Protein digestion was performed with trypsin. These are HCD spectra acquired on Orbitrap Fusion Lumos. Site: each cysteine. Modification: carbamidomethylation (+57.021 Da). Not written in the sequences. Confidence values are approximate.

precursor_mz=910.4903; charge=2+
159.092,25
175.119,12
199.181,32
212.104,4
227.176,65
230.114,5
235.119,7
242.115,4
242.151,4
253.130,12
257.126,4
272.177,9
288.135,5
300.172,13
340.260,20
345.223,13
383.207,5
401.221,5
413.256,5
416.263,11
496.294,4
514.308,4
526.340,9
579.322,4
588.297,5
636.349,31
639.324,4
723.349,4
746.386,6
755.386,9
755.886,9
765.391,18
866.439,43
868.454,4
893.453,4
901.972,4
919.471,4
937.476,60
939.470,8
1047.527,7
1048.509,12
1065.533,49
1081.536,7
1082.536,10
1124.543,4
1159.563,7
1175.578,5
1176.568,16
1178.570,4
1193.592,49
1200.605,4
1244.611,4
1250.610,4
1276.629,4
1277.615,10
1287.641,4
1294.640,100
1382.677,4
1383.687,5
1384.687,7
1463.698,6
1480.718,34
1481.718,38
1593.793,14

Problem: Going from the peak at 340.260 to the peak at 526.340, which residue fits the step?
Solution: The residue mass of tryptophan (W) is 186.079, which matches the gap of 186.080.

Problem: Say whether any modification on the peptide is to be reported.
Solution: Modifications to report: none.

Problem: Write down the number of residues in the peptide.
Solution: 16 residues long.

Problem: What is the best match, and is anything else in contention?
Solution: LLLWTQQATEGYAGIR
Match probability: 0.99

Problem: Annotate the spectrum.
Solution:
175.119 y1
345.223 y3
416.263 y4
579.322 y5
636.349 y6
765.391 y7
866.439 y8
937.476 y9
1065.533 y10
1193.592 y11
1294.640 y12
1480.718 y13
1593.793 y14
227.176 b2
340.260 b3
526.340 b4
919.471 y9-H2O
1047.527 y10-H2O
1048.509 y10-NH3
1175.578 y11-H2O
1176.568 y11-NH3
588.297 y11-H2O^2
1276.629 y12-H2O
1277.615 y12-NH3
1463.698 y13-NH3
199.181 a2
901.972 precursor-NH3^2
212.104 internal TQ-H2O
230.114 internal TQ
242.151 internal AGI
257.126 internal QQ
272.177 internal LW-CO
288.135 internal WT
300.172 internal LW
383.207 internal LWT-H2O
401.221 internal LWT
413.256 internal LLW
159.092 W immonium
1481.718 y13 iso1